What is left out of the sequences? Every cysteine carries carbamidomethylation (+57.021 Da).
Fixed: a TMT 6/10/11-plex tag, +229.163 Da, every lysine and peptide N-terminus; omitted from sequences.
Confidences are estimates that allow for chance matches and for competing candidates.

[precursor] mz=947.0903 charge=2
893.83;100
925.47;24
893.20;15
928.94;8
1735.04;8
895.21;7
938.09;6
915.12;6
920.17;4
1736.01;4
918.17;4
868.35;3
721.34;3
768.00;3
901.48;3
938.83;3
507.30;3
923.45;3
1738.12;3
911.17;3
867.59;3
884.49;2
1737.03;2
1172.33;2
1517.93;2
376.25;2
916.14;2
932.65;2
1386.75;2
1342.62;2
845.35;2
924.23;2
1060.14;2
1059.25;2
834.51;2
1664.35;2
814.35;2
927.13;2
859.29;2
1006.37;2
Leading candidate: EKETLITIMK (confidence 90%)
Mods: only the fixed ones; Share of listed intensity explained: 8%; Backbone bonds with an ion: 4 of 9; Protein match: Secretogranin-3 (SCG3, Q8WXD2); Residues: 295-304; Protein's organism: Homo sapiens
Peak annotations:
893.83;100 <?>
925.47;24 <?>
893.20;15 <?>
928.94;8 <?>
1735.04;8 <?>
895.21;7 <?>
938.09;6 <prec-H2O++>
915.12;6 <?>
920.17;4 <?>
1736.01;4 <?>
918.17;4 <?>
868.35;3 <?>
721.34;3 <y4>
768.00;3 <y9++>
901.48;3 <?>
938.83;3 <?>
507.30;3 <y2>
923.45;3 <?>
1738.12;3 <?>
911.17;3 <?>
867.59;3 <?>
884.49;2 <?>
1737.03;2 <?>
1172.33;2 <?>
1517.93;2 <?>
376.25;2 <y1>
916.14;2 <?>
932.65;2 <?>
1386.75;2 <b8>
1342.62;2 <?>
845.35;2 <?>
924.23;2 <?>
1060.14;2 <?>
1059.25;2 <?>
834.51;2 <?>
1664.35;2 <?>
814.35;2 <?>
927.13;2 <?>
859.29;2 <?>
1006.37;2 <?>

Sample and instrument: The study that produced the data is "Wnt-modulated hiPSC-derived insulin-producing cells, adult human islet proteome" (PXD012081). Sample origin: Homo sapiens. The proteins had been digested by trypsin. Recorded with CID fragmentation (instrument: Orbitrap Fusion). The fragment scans are low resolution (about ±0.5 m/z).